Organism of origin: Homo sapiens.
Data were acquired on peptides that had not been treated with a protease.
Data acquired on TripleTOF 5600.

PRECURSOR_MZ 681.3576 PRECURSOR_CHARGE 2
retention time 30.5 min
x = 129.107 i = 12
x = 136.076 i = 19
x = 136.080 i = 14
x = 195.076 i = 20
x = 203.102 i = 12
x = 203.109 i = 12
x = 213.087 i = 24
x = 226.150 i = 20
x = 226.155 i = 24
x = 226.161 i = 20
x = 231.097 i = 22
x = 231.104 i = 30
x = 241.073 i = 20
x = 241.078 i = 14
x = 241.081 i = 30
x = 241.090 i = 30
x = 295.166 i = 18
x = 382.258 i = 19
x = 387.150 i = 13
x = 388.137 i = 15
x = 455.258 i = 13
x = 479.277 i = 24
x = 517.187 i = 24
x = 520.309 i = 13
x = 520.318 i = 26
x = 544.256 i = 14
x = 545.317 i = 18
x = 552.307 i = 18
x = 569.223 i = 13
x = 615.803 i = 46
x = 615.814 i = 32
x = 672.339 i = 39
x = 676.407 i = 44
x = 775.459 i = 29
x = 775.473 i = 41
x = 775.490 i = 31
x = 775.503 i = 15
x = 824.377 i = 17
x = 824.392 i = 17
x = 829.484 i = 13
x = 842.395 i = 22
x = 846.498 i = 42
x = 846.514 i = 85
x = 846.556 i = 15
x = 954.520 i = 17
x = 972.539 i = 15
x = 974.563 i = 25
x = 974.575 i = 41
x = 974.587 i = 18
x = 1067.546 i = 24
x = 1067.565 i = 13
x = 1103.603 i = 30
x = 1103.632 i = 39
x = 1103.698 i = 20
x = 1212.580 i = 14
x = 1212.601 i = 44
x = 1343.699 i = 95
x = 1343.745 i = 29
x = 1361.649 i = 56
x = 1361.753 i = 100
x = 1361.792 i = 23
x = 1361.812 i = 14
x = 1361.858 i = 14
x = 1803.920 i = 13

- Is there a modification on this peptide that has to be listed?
  None to report.

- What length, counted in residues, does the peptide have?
  Residues: 11.

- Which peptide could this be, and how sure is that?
  #1 EEEQAVRPKYL, 99%

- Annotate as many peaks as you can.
  136.08 immonium Y | 231.10 a2 | 241.08 b2-H2O | 295.17 y2 | 382.26 int. RPK | 387.15 int. EEQ | 388.14 b3 | 479.28 y8-NH3²⁺ | 520.31 y4 | 545.32 int. RPKY | 552.31 y9²⁺ | 569.22 b5-H2O | 615.81 b10²⁺ | 672.34 precursor-H2O²⁺ | 676.41 y5 | 775.49 y6 | 824.39 b7-H2O | 829.48 y7-NH3 | 842.40 b7 | 846.51 y7 | 974.58 y8 | 1067.55 b9 | 1103.63 y9 | 1212.60 b10-H2O

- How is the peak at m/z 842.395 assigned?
  m/z 842.395 is due to b7, that is, the first 7 residues (EEEQAVR), charge 1+.

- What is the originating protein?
  G2/mitotic-specific cyclin-B1 (CCNB1, P14635), residues 182 to 192.